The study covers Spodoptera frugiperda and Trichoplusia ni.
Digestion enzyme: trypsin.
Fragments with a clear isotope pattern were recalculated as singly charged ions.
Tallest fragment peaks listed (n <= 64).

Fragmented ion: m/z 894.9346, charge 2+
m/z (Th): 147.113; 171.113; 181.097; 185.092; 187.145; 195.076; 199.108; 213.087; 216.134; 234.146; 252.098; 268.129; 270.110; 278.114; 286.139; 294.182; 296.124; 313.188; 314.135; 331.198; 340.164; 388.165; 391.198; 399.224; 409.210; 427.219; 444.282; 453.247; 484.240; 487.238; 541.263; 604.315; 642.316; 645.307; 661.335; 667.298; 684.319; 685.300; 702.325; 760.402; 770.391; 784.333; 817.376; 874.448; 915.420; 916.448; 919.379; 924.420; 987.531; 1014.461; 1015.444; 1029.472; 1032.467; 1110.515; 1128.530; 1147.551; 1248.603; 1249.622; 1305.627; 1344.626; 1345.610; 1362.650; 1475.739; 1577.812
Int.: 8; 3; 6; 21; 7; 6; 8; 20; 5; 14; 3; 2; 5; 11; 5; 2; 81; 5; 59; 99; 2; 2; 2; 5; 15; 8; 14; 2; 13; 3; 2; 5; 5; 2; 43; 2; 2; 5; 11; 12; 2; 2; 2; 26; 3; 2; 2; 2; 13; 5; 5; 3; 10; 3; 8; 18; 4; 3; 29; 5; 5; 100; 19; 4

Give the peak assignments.
* 147.113 = y1
* 171.113 = int. LG
* 181.097 = int. PT-H2O
* 185.092 = a2
* 195.076 = b2-H2O
* 199.108 = int. PT
* 213.087 = b2
* 216.134 = y2-H2O
* 234.146 = y2
* 286.139 = a3
* 296.124 = b3-H2O
* 313.188 = y3-H2O
* 314.135 = b3
* 331.198 = y3
* 388.165 = int. C(cam)LN
* 399.224 = a4
* 409.210 = b4-H2O
* 427.219 = b4
* 444.282 = y4
* 484.240 = b5
* 487.238 = int. C(cam)LNV
* 541.263 = b6
* 604.315 = y5
* 642.316 = b7
* 661.335 = y6
* 760.402 = y7
* 784.333 = b8-H2O
* 874.448 = y8
* 915.420 = b9
* 987.531 = y9
* 1029.472 = b10
* 1110.515 = b11-H2O
* 1128.530 = b11
* 1147.551 = y10
* 1248.603 = y11
* 1305.627 = y12
* 1344.626 = y13-H2O
* 1362.650 = y13
* 1475.739 = y14

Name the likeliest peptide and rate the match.
DPTLGGTC(cam)LNVGC(cam)IPSK (99%)

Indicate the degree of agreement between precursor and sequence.
theoretical_mz=894.9346; error=0.0 ppm.

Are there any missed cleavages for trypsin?
Count: 0.